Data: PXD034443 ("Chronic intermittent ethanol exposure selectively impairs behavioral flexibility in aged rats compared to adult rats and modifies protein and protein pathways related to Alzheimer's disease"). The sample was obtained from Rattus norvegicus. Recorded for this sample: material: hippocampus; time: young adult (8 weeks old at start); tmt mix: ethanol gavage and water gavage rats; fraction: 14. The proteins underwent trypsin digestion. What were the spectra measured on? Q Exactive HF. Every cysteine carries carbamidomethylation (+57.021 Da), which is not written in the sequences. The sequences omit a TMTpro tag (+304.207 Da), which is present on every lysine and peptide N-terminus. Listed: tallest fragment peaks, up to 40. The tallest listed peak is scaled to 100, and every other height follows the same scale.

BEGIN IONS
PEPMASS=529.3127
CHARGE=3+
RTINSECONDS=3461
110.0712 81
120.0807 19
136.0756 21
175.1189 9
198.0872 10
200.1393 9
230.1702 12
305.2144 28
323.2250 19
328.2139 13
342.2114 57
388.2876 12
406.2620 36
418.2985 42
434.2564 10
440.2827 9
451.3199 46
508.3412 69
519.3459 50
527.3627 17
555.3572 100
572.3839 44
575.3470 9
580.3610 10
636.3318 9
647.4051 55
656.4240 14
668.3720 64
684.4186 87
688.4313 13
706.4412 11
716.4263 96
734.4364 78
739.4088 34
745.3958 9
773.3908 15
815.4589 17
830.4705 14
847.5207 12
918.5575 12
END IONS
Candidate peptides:
  TLQSLACGK [99%]
Molecular formula: C56[13C]14H122N14[15N]4O20S | Monoisotopic mass: 1584.9155 Da | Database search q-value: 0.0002 | Stretches of unproven order: none
Peak identities:
mz,ion
451.32,y1
508.34,y2
668.37,y3
739.41,y4
406.26,b1
519.35,b2
647.41,b3
734.44,b4
847.52,b5
918.56,b6
716.43,b4-H2O
706.44,a4
305.21,cleaved tag